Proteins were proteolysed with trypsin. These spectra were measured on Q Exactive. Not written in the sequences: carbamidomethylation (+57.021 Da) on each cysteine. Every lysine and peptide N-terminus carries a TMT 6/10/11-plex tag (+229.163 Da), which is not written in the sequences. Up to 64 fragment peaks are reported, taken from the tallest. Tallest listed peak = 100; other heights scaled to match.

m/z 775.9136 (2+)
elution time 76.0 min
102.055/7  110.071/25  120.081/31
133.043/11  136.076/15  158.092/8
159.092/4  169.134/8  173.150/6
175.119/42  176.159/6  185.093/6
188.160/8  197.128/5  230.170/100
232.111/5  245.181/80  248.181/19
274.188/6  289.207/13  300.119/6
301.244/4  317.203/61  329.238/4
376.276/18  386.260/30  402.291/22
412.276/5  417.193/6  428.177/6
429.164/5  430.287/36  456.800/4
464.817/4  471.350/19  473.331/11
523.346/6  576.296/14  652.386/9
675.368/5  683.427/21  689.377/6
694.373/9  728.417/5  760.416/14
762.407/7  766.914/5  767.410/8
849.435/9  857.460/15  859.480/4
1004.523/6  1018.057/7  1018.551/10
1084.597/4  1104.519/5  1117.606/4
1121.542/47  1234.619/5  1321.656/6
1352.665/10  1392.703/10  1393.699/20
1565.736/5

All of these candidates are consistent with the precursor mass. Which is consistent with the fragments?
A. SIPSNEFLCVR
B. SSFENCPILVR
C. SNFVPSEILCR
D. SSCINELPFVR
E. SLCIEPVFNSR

A, namely SIPSNEFLCVR. b and y ions matched to peaks: 11 for A, 4 for B, 3 for C, 4 for D and 5 for E.

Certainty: 99%
Assigned peaks: 102.055 -> Imm-E | 120.081 -> Imm-F | 133.043 -> Imm-C(cam) | 158.092 -> y1-NH3+ | 175.119 -> y1+ | 230.170 -> cleaved tag | 274.188 -> y2+ | 289.207 -> a1+ | 317.203 -> b1+ | 402.291 -> a2+ | 412.276 -> b2-H2O+ | 417.193 -> y3-NH3+ | 428.177 -> internal PSNE | 430.287 -> b2+ | 694.373 -> y5+ | 728.417 -> b5+ | 766.914 -> prec-H2O++ | 767.410 -> prec-NH3++ | 857.460 -> b6+ | 1004.523 -> b7+ | 1104.519 -> y9-NH3+ | 1117.606 -> b8+ | 1121.542 -> y9+ | 1234.619 -> y10+